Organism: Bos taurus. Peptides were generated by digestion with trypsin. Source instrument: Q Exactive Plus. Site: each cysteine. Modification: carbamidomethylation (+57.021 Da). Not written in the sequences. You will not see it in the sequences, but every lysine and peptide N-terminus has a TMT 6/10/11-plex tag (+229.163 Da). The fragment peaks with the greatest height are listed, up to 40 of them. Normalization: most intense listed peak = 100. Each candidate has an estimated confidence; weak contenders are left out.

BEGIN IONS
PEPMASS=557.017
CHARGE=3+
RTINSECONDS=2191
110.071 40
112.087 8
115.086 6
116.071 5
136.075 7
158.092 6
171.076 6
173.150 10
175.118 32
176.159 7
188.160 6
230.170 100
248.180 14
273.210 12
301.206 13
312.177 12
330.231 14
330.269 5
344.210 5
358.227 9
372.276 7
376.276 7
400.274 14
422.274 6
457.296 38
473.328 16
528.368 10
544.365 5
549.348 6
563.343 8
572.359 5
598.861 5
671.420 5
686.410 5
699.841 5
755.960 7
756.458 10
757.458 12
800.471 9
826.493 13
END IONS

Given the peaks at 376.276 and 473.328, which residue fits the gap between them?
gap=97.052; residue=proline (P); residue mass=97.053

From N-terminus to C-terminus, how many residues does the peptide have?
Length: 9 residues.

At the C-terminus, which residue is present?
K, lysine.

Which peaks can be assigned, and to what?
230.170 [whole tag], 473.328 [y2+], 330.231 [a1+], 826.493 [y6+], 358.227 [b1+], 563.343 [b6++], 376.276 [y1+], 422.274 [b3++], 544.365 [y3+], 598.861 [b7++]

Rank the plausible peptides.
1. QQKPGQAPK (secure, 99%)

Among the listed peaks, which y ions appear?
y1, y2, y3 and y6.